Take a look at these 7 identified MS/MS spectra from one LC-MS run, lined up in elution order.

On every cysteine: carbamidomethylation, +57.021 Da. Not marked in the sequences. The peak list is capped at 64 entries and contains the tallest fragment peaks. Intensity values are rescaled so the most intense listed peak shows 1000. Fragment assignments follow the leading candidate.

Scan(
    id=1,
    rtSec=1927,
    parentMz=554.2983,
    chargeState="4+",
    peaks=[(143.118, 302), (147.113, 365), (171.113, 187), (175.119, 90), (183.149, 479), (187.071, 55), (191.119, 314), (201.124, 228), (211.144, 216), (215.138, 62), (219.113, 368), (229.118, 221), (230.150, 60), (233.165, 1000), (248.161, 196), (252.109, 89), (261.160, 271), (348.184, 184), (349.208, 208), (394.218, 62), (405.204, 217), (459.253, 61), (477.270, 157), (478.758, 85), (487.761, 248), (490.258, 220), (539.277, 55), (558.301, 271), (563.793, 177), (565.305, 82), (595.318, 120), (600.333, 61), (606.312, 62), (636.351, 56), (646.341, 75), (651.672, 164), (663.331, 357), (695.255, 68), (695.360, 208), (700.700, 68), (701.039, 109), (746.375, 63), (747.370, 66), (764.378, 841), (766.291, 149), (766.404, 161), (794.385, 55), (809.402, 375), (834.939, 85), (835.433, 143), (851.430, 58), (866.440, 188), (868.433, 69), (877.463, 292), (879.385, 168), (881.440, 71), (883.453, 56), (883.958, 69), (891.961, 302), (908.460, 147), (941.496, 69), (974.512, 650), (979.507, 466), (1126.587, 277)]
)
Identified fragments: {"a(2)": 233.165, "y(7)": 764.378, "y(9)": 974.512, "internal-PL-CO": 183.149, "internal-FA": 219.113, "y(1)": 147.113, "y(6)": 663.331, "internal-FA-CO": 191.119, "internal-AV-CO": 143.118, "y(16)(2+)": 891.961, "y(8)": 877.463, "b(2)": 261.160, "y(9)(2+)": 487.761, "internal-PL": 211.144, "y(3)": 349.208, "y(2)": 248.161, "internal-AV": 171.113, "y(18)(3+)": 651.672, "y(14)(2+)": 766.404, "y(4)": 477.270, "y(11)(2+)": 595.318, "y(19)(3+) M+1": 701.039, "internal-NH": 252.109, "y(9)-H2O(2+)": 478.758, "y(15)(2+)": 834.939, "y(17)(2+)": 941.496, "y(16)-NH3(2+) M+1": 883.958, "y(19)(3+)": 700.700, "y(7)-H2O": 746.375, "y(5)": 606.312, "internal-LT": 215.138, "y(4)-H2O": 459.253, "y(2)-H2O": 230.150, "y(16)-NH3(2+)": 883.453, "internal-GE": 187.071}
Call: IFAVNHGRESKPLTGEQTTK isolated at M+1, confident
From protein: Fibronectin (FN1, Q28377)

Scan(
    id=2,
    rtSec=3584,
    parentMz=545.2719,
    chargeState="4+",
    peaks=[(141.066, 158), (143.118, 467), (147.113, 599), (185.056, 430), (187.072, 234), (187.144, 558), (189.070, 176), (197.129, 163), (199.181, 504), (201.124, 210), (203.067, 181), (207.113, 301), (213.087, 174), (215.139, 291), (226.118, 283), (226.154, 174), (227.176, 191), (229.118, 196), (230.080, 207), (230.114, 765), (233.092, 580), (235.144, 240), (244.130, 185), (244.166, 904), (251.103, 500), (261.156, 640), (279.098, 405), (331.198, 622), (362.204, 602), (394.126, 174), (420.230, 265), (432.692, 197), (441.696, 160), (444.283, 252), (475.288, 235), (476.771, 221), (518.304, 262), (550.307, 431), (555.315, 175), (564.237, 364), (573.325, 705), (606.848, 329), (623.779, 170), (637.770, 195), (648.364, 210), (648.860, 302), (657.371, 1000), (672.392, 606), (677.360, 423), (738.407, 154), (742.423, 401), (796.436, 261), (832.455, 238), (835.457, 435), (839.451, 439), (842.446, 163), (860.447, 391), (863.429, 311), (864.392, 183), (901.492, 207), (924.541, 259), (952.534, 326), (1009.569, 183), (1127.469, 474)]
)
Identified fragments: {"y(11)(2+)": 657.371, "y(2)": 261.156, "y(3)": 362.204, "y(1)": 147.113, "a(2)": 251.103, "y(15)(2+)": 835.457, "y(9)(2+)": 550.307, "b(2)": 279.098, "y(13)(2+)": 742.423, "y(10)(2+)": 606.848, "y(8)": 952.534, "y(11)-NH3(2+)": 648.860, "y(7)": 796.436, "y(4)": 475.288, "y(8)(2+)": 476.771, "y(11)-H2O(2+)": 648.364, "y(2)-NH3": 244.130, "b(3)": 394.126}
Call: YDDNGEGITLFRPSHLTNK isolated at M+1, confident

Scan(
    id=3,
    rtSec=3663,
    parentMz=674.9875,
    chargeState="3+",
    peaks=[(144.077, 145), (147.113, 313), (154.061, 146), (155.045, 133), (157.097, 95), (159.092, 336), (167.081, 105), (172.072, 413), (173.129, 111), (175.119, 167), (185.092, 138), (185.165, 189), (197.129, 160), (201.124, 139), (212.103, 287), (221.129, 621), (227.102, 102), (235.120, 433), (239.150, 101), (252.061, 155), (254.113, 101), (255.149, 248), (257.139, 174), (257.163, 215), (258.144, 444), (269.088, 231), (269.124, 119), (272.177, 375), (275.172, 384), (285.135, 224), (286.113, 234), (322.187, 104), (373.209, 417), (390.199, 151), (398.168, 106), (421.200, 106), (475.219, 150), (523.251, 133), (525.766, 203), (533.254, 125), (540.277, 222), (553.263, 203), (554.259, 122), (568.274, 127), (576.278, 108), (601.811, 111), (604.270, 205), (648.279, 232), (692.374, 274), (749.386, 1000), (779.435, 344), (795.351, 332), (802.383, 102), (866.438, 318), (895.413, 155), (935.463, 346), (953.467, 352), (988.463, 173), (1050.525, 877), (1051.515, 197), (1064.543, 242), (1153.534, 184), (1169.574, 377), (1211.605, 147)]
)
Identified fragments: {"y(6)": 749.386, "y(2)-NH3": 258.144, "b(2)": 172.072, "y(2)": 275.172, "y(9)": 1169.574, "y(7)": 935.463, "immonium W": 159.092, "y(1)": 147.113, "b(3)": 286.113, "b(3)-NH3": 269.088, "y(2)-H2O": 257.163, "y(4)": 553.263, "y(3)": 390.199, "internal-PVYD": 475.219, "b(2)-H2O": 154.061, "a(2)": 144.077, "b(2)-NH3": 155.045, "internal-PNGEGL": 568.274, "internal-GNP": 269.124, "internal-PHW": 421.200, "internal-PNGE": 398.168}
Call: NGNPNGEGLPHWPVYDQK isolated at M+1, confident
From protein: Carboxylic ester hydrolase (LOC106782960, A0A9L0RRU9)

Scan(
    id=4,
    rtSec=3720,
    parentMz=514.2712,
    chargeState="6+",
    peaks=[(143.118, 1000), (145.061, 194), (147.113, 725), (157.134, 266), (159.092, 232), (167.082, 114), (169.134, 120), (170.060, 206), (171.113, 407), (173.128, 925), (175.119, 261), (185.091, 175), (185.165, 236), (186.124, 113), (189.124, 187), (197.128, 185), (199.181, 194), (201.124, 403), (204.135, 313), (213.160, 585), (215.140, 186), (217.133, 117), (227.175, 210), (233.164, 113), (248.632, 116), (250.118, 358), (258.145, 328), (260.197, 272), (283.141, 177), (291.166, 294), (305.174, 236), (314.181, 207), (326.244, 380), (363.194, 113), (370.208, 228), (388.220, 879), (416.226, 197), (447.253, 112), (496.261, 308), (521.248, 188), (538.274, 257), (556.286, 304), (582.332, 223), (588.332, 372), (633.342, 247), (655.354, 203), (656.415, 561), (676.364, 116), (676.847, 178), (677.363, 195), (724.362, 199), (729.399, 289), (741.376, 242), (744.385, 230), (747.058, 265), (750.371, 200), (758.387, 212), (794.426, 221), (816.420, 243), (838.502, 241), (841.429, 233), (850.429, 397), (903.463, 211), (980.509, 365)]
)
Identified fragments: {"y(4)": 388.220, "y(1)": 147.113, "y(6)": 588.332, "a(3)": 258.145, "y(2)": 204.135, "b(6)": 556.286, "y(3)": 291.166, "b(6)-H2O": 538.274, "y(4)-H2O": 370.208, "b(7)": 655.354, "a(2)": 145.061, "y(2)-H2O": 186.124}
Call: DGIRGGVSITDRPSRYIYYPSHSLPSGK isolated at M+2, fairly confident
From protein: Amine oxidase (LOC100147151, F7CWC8)

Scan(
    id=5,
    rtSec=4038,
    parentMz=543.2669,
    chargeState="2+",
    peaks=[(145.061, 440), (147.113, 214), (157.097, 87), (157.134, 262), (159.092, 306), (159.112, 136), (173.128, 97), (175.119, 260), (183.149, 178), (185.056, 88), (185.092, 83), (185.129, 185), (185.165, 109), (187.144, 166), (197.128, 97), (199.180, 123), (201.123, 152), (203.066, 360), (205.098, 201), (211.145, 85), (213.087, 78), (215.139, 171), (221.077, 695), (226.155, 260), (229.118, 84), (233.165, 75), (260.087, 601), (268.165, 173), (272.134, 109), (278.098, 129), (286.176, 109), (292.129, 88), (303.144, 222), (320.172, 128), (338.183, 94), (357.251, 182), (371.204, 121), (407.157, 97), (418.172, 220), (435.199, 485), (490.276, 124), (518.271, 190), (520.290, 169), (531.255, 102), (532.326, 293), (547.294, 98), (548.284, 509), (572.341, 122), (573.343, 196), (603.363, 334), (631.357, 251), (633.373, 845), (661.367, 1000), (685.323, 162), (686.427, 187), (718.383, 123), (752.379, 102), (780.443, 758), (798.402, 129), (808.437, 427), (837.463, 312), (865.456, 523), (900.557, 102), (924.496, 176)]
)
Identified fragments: {"b(5)": 661.367, "a(5)": 633.373, "a(6)": 780.443, "y(2)": 221.077, "y(3)-H2O": 260.087, "b(7)": 865.456, "b(4)": 548.284, "b(3)": 435.199, "b(6)": 808.437, "y(2)-H2O": 203.066, "a(7)": 837.463, "b(2)-NH3": 303.144, "b(3)-NH3": 418.172, "a(4)": 520.290, "y(3)": 278.098, "b(2)": 320.172, "b(4)-NH3": 531.255, "y(4)-H2O": 407.157, "internal-FGS": 292.129}
Call: YRDLLFGSD, confident
From protein: Beta-hexosaminidase (HEXA, A0A5F5PPC4)

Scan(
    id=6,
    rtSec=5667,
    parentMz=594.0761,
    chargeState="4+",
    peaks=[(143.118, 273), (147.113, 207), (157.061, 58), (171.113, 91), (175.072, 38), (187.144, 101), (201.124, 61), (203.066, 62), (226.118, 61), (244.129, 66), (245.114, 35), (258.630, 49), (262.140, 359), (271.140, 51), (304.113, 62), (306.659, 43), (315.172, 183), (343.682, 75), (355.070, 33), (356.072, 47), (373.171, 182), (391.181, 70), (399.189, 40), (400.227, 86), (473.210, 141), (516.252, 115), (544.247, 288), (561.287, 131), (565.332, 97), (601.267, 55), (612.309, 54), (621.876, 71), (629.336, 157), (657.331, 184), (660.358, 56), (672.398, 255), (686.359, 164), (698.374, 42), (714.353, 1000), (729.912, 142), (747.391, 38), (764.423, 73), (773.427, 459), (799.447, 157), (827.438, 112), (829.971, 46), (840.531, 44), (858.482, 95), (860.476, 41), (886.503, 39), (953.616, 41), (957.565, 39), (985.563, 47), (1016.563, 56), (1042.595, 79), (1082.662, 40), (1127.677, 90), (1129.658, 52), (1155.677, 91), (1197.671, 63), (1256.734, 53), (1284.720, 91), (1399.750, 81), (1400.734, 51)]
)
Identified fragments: {"b(7)": 714.353, "y(14)(2+)": 773.427, "y(2)": 262.140, "b(5)": 544.247, "internal-LG-CO": 143.118, "y(12)(2+)": 672.398, "y(1)": 147.113, "b(6)": 657.331, "y(3)-H2O": 373.171, "a(7)": 686.359, "a(6)": 629.336, "a(8)": 799.447, "y(13)(2+)": 729.912, "b(4)": 473.210, "y(5)": 561.287, "a(5)": 516.252, "b(8)": 827.438, "y(10)(2+)": 565.332, "y(16)(2+)": 858.482, "internal-LG": 171.113, "y(14)-H2O(2+)": 764.423, "y(11)(2+)": 621.876, "y(3)": 391.181, "y(2)-H2O": 244.129, "internal-SDT": 304.113, "internal-SD": 203.066, "internal-IS": 201.124, "y(6)": 660.358, "y(10)": 1129.658, "y(15)(2+)": 829.971, "y(8)": 860.476, "y(7)": 747.391, "internal-SD-CO": 175.072, "y(2)-NH3": 245.114}
Call: SNRDALGISDTLIRLSVGLEDK isolated at M+1, confident

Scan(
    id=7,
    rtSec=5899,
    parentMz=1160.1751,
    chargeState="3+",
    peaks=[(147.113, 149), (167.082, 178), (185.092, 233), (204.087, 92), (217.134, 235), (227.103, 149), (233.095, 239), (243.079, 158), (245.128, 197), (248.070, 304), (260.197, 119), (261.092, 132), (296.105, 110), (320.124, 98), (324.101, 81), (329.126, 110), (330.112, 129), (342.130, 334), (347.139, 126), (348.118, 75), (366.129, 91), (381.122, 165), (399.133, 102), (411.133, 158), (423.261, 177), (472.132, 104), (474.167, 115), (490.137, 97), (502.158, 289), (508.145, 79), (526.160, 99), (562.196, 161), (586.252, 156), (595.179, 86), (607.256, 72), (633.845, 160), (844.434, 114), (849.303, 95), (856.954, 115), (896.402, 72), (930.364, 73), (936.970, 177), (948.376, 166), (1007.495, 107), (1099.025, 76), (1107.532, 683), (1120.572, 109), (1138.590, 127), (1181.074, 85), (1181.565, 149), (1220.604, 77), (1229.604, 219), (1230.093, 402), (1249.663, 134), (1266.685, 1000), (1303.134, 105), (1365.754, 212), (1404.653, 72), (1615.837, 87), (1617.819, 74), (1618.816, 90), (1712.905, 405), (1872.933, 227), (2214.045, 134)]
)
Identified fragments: {"y(10)": 1266.685, "y(18)(2+)": 1107.532, "y(14)": 1712.905, "internal-PED": 342.130, "internal-SC": 248.070, "internal-PEDC": 502.158, "a(2)": 233.095, "internal-FP-CO": 217.134, "internal-PS": 185.092, "y(15)": 1872.933, "y(20)(2+)": 1229.604, "y(11)": 1365.754, "internal-FP": 245.128, "internal-PS-H2O": 167.082, "y(15)(2+)": 936.970, "y(3)": 423.261, "y(10)(2+)": 633.845, "internal-SCY": 411.133, "b(2)-H2O": 243.079, "internal-PFPED": 586.252, "y(1)": 147.113, "internal-PE": 227.103, "y(19)(2+) M+1": 1181.565, "y(18)": 2214.045, "y(10)-NH3": 1249.663, "b(2)": 261.092, "b(3)-H2O": 330.112, "y(2)": 260.197, "y(14)(2+)": 856.954, "internal-CY-CO": 296.105, "y(21)(2+)": 1303.134, "internal-CYSD": 526.160, "a(3)": 320.124, "b(4)-H2O": 490.137, "internal-YSD": 366.129, "y(13)": 1615.837, "y(19)(2+)": 1181.074, "internal-CY": 324.101, "y(18)-NH3(2+)": 1099.025, "b(3)": 348.118}
Call: EMSCYSDFPFPEDCPSYVPNSRFLEYLK isolated at M+1, confident
From protein: Dimethylaniline monooxygenase [N-oxide-forming] (FMO1, A0A3Q2H2F7)

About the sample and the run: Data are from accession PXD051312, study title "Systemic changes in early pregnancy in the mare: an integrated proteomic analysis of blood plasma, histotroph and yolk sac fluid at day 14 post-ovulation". Sampled organism(s): Equus caballus. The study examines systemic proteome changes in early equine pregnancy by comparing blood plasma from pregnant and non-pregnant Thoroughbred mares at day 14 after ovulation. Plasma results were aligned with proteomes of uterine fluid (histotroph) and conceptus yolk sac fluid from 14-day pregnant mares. Plasma lysed in Na2CO3 with inhibitors, sonicated, urea/thiourea denatured, reduced (DTT), alkylated (iodoacetamide), Lys-C/trypsin digested, lipids precipitated with formic acid, desalted; processed in batches of 12; LC-MS/MS on Orbitrap (Exactive Plus / Exploris 480). The sample was digested using trypsin. Ions fragmented via HCD.